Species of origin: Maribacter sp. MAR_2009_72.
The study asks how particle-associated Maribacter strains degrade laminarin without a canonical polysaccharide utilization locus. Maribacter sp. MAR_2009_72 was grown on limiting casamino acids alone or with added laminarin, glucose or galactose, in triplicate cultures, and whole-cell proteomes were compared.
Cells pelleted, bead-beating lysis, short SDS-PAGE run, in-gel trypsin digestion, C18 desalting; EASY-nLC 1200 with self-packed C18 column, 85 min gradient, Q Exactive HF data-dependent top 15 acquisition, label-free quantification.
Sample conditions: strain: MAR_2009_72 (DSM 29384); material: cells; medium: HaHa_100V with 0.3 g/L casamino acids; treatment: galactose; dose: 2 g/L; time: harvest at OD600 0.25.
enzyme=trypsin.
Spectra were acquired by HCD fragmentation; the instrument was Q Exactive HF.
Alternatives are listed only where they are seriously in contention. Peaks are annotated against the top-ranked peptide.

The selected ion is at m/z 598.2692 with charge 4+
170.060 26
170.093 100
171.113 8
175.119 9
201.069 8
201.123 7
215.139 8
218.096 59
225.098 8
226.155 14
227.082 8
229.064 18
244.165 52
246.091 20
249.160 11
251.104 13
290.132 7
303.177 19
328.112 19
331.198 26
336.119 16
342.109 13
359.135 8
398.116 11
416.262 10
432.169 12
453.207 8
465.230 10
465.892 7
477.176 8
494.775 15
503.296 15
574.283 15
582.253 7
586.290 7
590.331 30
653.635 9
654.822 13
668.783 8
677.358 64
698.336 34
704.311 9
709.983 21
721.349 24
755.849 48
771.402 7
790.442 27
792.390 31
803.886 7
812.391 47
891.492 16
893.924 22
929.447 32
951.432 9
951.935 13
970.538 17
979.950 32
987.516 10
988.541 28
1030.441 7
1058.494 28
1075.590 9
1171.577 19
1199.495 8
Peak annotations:
218.096	a2
225.098	internal-SH
226.155	y2-H2O
229.064	b2-NH3
244.165	y2
246.091	b2
331.198	y3
336.119	internal-GDY
359.135	internal-WGD
432.169	b3
453.207	internal-LDSH
465.230	y8^2
465.892	y12^3
574.283	y5
586.290	y10^2
653.635	y17^3
654.822	y11^2
698.336	y12^2
721.349	y6
755.849	y13^2
792.390	y7
803.886	y14-NH3^2
812.391	y14^2
893.924	y15^2
929.447	y8
951.432	y16^2
951.935	y16^2 M+1
979.950	y17^2
1030.441	b17^2
1058.494	y9
1171.577	y10
Interpretation: NMWGDYLDSHLEHAFNESPK [very strong]
Calculated monoisotopic mass: 2389.0433 Da
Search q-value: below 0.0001
Observed mass: 2389.048 Da
Probable second peptide in the scan: TGLSFTLSPTLSSSLGAR (3+), giving y1 175.119, y3 303.177, y4 416.262, y5 503.296, y7 677.358, y8 790.442, y9 891.492, y10 988.541